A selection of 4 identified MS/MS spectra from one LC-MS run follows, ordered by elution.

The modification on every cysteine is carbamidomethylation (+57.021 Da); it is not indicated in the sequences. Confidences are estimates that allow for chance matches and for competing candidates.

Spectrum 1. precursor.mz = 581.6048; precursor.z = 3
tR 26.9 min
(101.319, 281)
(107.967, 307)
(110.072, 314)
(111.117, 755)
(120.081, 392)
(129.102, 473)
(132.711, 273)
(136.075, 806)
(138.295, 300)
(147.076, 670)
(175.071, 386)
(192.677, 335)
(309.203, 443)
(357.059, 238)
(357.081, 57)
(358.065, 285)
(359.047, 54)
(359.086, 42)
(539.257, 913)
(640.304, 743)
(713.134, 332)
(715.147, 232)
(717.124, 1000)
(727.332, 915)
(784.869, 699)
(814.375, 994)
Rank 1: SSYSKQFTSSTSYNR
Probability: 90%
Close rivals: n/a
Identified fragments:
* 539.257 = y4+
* 640.304 = y5+ +T
* 727.332 = y6+ +S
* 814.375 = y7+ +S
* 784.869 = y13++
* 175.071 = b2+ +SS
* 147.076 = a2+
* 120.081 = imm F
* 136.075 = imm Y

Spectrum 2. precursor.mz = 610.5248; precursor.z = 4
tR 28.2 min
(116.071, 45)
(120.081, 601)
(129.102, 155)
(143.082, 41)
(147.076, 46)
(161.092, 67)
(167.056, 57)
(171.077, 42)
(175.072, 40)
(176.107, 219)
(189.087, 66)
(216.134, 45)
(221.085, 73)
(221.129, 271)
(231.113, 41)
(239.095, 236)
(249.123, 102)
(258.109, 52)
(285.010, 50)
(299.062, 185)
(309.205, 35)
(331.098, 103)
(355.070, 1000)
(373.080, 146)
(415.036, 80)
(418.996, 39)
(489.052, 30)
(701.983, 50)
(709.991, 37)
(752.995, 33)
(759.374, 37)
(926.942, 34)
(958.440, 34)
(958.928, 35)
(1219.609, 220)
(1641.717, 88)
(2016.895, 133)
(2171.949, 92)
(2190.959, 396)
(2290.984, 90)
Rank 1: FTSSTSYNRGDSTFESKSYKM[Oxidation]
Probability: 90%
Close rivals: n/a
Identified fragments:
* 759.374 = y6+
* 958.440 = y16++
* 2016.895 = y17+ +T
* 701.983 = y18+++ +S
* 2190.959 = y19+ +S
* 249.123 = b2+ +FT
* 231.113 = b2-H2O+
* 221.129 = a2+
* 120.081 = imm F

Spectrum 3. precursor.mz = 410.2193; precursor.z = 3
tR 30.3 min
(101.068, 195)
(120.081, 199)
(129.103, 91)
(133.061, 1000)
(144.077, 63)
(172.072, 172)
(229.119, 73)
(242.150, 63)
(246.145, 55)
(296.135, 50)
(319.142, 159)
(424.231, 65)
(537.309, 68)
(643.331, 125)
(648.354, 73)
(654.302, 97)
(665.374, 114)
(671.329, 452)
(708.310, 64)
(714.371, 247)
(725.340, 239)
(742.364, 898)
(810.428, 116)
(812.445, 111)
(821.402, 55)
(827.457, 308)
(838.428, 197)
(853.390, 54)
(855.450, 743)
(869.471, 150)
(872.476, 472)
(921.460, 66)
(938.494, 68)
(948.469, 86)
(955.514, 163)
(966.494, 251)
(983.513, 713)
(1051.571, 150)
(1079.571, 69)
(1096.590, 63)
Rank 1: NGFKSHALQLN
Probability: 98%
Close rivals: n/a
Identified fragments:
* 133.061 = y1+ +N
* 246.145 = y2+ +L
* 172.072 = b2+ +NG
* 319.142 = b3+ +F
* 671.329 = b6+ +KSH
* 742.364 = b7+ +A
* 855.450 = b8+ +L
* 983.513 = b9+ +Q
* 1096.590 = b10+ +L
* 229.119 = y2-NH3+
* 654.302 = b6-NH3+
* 725.340 = b7-NH3+
* 838.428 = b8-NH3+
* 1079.571 = b10-NH3+
* 144.077 = a2+
* 643.331 = a6+
* 714.371 = a7+
* 827.457 = a8+
* 955.514 = a9+
* 242.150 = internal-LQ
* 296.135 = internal-SHA
* 424.231 = internal-KSHA
* 120.081 = imm F

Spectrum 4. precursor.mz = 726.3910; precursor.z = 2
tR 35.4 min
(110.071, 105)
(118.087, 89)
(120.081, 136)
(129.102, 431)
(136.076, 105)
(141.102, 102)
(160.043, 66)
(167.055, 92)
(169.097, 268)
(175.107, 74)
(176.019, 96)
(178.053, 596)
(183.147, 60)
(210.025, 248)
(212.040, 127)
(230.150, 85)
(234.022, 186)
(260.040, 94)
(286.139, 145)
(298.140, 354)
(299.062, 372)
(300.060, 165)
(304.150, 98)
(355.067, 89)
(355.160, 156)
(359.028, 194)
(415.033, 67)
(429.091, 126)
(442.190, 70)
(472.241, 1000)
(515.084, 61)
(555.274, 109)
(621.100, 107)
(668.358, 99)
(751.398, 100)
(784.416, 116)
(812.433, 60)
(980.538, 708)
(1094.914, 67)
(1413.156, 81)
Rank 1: TKPAASDLPVPAEGV
Probability: 90%
Close rivals: n/a
Identified fragments:
* 118.087 = y1+ +V
* 175.107 = y2+ +G
* 304.150 = y3+ +E
* 472.241 = y5+ +PA
* 668.358 = y7+ +PV
* 230.150 = b2+ +TK
* 784.416 = b8+
* 980.538 = b10+ +PV
* 286.139 = y3-H2O+
* 298.140 = internal-PAE
* 355.160 = internal-PAEG
* 442.190 = internal-PAASD
* 555.274 = internal-PAASDL

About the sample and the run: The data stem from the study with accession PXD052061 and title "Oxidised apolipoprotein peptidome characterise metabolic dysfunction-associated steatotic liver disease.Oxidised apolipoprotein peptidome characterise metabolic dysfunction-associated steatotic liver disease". The sample material stems from Homo sapiens. Experimental condition: material: serum. Undigested sample; no protease applied. Measurements were performed with Q Exactive as the instrument.